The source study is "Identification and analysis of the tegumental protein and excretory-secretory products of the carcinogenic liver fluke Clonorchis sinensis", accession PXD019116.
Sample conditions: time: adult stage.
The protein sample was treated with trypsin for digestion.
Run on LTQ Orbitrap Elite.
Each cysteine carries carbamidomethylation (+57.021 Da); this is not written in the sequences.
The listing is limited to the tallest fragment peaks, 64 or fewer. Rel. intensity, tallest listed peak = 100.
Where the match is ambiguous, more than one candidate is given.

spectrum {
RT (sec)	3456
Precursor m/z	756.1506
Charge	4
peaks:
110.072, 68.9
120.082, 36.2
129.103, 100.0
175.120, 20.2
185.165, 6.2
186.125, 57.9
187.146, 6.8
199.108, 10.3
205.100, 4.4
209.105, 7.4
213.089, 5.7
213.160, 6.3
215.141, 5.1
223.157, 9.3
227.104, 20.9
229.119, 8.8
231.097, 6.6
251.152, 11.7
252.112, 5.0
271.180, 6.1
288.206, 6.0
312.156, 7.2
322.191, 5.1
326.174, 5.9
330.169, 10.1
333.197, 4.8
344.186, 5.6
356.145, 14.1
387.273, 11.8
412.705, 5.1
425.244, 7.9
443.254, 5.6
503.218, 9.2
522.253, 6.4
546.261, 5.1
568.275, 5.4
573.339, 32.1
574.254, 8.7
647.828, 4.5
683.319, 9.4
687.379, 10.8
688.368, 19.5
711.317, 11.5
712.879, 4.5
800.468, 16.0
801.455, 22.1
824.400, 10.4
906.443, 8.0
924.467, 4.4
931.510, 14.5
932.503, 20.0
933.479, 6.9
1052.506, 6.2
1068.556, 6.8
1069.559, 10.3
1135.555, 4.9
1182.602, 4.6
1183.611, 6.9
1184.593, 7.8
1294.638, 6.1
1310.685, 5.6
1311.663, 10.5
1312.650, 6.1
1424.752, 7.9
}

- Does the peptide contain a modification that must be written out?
  No, none to report.

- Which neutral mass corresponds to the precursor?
  It comes to 3020.573 Da, via (m/z − 1.00728) × 4.

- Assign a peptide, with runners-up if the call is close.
  FGKPEEFAHLVETIIQNHMLNGEVIR
Confidence in the match: 99%

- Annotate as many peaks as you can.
  y1 at 175.12, y2 at 288.21, y3 at 387.27, y5 at 573.34, y6 at 687.38, y6++ at 344.19, y7 at 800.47, y8 at 931.51, y9 at 1068.56, y10 at 1182.60, y11 at 1310.69, b2 at 205.10, b3 at 333.20, b8 at 906.44, b9++ at 522.25, y2-NH3 at 271.18, int(VET-H2O) at 312.16, int(AHL) at 322.19, int(VET) at 330.17, int(PEE) at 356.15, int(LVET) at 443.25, int(PEEF) at 503.22, int(PEEFA) at 574.25, int(PEEFAH) at 711.32, imm H at 110.07, imm F at 120.08